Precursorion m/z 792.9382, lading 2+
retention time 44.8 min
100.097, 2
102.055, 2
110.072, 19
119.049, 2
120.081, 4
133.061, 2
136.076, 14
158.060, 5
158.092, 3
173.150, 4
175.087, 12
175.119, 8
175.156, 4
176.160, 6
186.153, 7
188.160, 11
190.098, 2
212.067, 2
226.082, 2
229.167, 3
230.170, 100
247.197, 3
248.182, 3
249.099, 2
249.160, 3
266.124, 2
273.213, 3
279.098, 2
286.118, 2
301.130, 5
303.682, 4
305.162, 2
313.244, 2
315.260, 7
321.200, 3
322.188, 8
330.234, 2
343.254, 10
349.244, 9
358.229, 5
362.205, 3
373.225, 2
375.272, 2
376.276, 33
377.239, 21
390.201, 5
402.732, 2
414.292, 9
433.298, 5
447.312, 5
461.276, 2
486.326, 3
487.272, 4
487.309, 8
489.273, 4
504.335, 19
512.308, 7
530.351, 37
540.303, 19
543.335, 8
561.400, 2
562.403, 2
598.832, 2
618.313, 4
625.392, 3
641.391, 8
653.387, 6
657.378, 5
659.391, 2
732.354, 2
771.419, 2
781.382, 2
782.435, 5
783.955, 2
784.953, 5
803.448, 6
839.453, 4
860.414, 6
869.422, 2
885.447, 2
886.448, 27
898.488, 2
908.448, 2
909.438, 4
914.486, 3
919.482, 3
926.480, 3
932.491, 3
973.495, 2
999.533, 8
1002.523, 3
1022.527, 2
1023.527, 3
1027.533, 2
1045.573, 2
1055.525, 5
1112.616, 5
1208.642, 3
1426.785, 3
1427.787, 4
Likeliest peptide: [+229.1629]-FYIEGSEPGK[+229.1629], high, 99%
Elemental formula: C68[13C]8H115N13[15N]2O21
Theoretical neutral mass: 1583.8601 Da
Intensity explained: 46%
Protein's organism: Mus musculus
Neutral mass: 1583.862 Da
Order not fixed by the main ion series: none
Peaks accounted for:
ion	m/z
imm. E	102.055
imm. F	120.081
imm. Y	136.076
tag ion	230.170
a1+	349.244
y1+	376.276
b1+	377.239
y2+	433.298
a2+	512.308
y3+	530.351
b2+	540.303
a3+	625.392
b3+	653.387
y4+	659.391
b4+	782.435
y6+	803.448
b5+	839.453
a6+	898.488
y7-H2O+	914.486
b6+	926.480
y7+	932.491
a7+	1027.533
y8+	1045.573
b7+	1055.525
y9+	1208.642

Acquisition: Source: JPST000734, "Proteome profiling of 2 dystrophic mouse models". Organism: Mus musculus. Sample details: strain: C57BL/6 background; material: tibialis anterior muscle; health: mixed: healthy and Duchenne muscular dystrophy models; time: 16 weeks of age; multiplexed genotypes: wild type, mdx, mdx52 (3 mice each); fraction: IEF fraction 49. Proteolysis: trypsin. Instrument: Q Exactive (fragmentation by HCD).